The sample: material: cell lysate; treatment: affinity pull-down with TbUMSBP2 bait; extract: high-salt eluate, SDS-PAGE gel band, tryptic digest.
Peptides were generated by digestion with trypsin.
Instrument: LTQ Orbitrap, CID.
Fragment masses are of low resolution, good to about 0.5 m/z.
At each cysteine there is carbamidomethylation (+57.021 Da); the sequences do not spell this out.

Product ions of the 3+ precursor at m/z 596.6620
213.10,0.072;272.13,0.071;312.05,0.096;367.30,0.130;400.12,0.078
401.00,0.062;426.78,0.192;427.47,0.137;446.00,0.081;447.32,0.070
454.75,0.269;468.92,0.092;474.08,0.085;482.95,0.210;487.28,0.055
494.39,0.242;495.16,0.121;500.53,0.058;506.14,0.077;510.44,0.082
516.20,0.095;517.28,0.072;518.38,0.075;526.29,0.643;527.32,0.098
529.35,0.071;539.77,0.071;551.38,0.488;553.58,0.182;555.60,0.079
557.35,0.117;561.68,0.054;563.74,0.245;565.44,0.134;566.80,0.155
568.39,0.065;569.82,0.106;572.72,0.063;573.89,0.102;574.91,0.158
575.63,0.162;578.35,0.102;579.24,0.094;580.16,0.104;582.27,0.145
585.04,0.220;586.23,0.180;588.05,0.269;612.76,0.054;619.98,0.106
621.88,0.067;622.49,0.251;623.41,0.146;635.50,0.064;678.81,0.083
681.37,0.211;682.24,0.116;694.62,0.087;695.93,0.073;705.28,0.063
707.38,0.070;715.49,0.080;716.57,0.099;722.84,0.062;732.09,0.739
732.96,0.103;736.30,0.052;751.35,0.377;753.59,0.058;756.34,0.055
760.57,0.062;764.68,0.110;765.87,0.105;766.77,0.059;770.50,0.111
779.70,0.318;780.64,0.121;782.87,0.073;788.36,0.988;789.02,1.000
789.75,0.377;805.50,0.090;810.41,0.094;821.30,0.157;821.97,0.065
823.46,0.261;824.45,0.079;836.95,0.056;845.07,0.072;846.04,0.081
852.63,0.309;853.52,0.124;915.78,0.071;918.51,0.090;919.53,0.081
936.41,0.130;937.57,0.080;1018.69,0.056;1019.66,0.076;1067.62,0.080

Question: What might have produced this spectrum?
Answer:
1. VLLTHGDSITEAGPHLK	99%

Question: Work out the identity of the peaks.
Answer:
494.39 → y4
551.38 → y5 +G
622.49 → y6 +A
751.35 → y7 +E
852.63 → y8 +T
426.78 → y8^2+
681.37 → y13^2+
732.09 → y14^2+ +T
788.36 → y15^2+ +L
526.29 → y15^3+
845.07 → y16^2+ +L
823.46 → b8
468.92 → b9^2+ +I
779.70 → y15-H2O^2+
805.50 → b8-H2O
918.51 → b9-H2O
1019.66 → b10-H2O
510.44 → b10-H2O^2+ or b15^3+
824.45 → b8 isotope
853.52 → y8 isotope

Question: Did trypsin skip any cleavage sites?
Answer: No.

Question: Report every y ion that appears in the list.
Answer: y4, y5, y6, y7, y8, y13, y14, y15 and y16.

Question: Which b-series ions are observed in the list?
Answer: b8 and b9.